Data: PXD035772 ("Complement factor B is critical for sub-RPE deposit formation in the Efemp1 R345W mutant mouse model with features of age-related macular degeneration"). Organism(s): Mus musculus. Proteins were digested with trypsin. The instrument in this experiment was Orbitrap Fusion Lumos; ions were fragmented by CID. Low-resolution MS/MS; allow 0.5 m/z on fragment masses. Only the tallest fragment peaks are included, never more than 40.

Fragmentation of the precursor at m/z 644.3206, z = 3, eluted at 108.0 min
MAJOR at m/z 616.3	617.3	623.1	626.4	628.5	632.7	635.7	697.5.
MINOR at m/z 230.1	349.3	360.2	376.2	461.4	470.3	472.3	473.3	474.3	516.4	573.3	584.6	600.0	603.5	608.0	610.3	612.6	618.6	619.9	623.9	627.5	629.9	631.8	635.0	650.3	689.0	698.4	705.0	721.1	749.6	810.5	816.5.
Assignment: (tmt)-DASM(ox)LNDELSHINAR
Confidence in the match: confident
Formula: C76[13C]4H132N23[15N]O29S | Calculated monoisotopic mass: 1929.9417 Da | Explained intensity: 24% | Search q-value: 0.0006 | From protein: E3 ubiquitin-protein ligase TRAF7 (Traf7, Q922B6) | Protein's organism: Mus musculus | Neutral mass: 1929.940 Da | Stretches of unproven order: D1-M4, L5-D7, N13-R15
Interpreted peaks: 349.3 y6++ | 360.2 y3 | 470.3 y8++ | 473.3 y4 | 610.3 y5 | 617.3 b9++ | 650.3 b4 | 697.5 y6 | 698.4 y6 iso1 | 810.5 y7